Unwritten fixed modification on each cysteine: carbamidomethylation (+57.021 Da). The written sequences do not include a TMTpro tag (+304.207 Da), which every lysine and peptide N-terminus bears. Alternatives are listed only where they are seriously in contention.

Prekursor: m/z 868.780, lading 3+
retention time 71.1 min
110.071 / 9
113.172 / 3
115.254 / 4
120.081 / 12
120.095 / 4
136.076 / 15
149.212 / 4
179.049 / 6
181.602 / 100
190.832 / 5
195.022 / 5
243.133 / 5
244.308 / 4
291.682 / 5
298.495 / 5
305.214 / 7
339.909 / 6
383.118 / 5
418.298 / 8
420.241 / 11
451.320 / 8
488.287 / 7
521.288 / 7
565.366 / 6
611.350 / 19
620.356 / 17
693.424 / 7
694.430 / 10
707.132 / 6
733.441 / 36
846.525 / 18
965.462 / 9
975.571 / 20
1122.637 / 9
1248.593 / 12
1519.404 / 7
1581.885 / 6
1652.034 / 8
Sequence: DTVLLEFYAPWCGHCK (very high)
Formula: C107[13C]14H180N24[15N]4O31S2; Monoisotopic mass: 2603.3162 Da; Share of listed intensity explained: 49%; Bond coverage: 11 of 15; From protein: Protein disulfide-isomerase A4 (Pdia4, P08003); Observed mass: 2603.318 Da; Stretches of unproven order: Y8-A9, P10-W11, C12-H14
Ion assignments: 110.071: imm H; 120.081: imm F; 136.076: imm Y; 243.133: int. LE; 305.214: cleaved tag; 420.241: b1+; 451.320: y1+; 521.288: b2+; 611.350: y2+; 620.356: b3+; 733.441: b4+; 846.525: b5+; 965.462: y5+; 975.571: b6+; 1122.637: b7+; 1248.593: y7+

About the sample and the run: The sample was prepared from Mus musculus. The sample: multiplex: pooled TMTpro-16plex channels of mixed experimental conditions. Enzyme: trypsin. Run on Orbitrap Eclipse, fragmented with HCD.